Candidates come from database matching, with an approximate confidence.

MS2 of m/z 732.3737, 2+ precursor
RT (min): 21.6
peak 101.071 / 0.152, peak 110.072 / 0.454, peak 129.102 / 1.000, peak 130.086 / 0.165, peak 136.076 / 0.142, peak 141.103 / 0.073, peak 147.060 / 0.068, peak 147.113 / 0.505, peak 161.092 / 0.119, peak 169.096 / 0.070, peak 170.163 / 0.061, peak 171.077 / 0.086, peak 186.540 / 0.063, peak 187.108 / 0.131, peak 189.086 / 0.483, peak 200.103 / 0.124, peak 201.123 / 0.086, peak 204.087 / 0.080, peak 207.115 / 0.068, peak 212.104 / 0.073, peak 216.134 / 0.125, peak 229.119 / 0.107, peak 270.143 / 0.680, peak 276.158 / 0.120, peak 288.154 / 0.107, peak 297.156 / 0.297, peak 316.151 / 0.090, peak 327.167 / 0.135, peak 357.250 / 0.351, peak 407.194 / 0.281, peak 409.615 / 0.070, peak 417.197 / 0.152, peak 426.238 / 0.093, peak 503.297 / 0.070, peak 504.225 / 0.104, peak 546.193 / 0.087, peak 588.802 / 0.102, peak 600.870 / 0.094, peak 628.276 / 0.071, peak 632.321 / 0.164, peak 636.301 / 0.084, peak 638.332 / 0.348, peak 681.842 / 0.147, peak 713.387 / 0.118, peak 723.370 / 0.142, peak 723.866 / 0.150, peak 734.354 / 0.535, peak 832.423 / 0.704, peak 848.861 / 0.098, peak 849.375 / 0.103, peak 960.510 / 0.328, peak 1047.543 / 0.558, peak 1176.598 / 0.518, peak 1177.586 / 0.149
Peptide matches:
#1 TSVESKVPTQMEK (high)
Chemical formula: C61H106N16O23S
Calculated mass: 1462.7337 Da
Precursor mass error: -0.6 ppm
Marked peaks:
- y1, 147.113
- y2, 276.158
- y3, 407.194
- y5, 636.301
- y7, 832.423
- y8, 960.510
- y9, 1047.543
- y10, 1176.598
- y10²⁺, 588.802
- y11²⁺, 638.332
- y12²⁺, 681.842
- b2, 189.086
- b3, 288.154
- b4, 417.197
- b5, 504.225
- b6, 632.321
- y1-H2O, 129.102
- y1-NH3, 130.086
- b2-H2O, 171.077
- b3-H2O, 270.143
- b7-H2O, 713.387
- a2, 161.092
- precursor-H2O²⁺, 723.370
- precursor-NH3²⁺, 723.866
- internal SV-H2O, 169.096
- internal SV, 187.108
- internal VE-CO, 201.123
- internal SK, 216.134
- internal VE, 229.119
- internal SVE, 316.151
- internal PTQ, 327.167
- immonium Q, 101.071

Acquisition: Organism of origin: Homo sapiens. The sample: material: ejaculated spermatozoa. The digest was prepared with trypsin. MS2 fragmentation method: HCD.